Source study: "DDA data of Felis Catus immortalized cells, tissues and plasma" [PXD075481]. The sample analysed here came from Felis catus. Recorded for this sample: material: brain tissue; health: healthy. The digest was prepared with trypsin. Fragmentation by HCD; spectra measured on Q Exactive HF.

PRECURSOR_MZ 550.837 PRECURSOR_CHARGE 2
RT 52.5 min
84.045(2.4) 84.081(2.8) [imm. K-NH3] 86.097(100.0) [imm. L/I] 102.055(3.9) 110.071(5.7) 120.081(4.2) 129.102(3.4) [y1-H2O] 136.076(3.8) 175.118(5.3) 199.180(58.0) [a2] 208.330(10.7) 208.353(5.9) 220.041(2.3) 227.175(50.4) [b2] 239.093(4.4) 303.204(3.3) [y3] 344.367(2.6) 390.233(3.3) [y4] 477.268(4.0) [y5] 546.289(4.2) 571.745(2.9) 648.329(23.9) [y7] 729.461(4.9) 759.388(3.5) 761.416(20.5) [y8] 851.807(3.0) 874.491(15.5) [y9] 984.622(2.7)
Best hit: LLLIGNSSVGK
Estimated confidence: less likely, 35%
Competing matches: LLIIGNSSVGK - less likely, 30%; ILIIGNSSVGK - less likely, 30%
Neutral mass: 1099.659 Da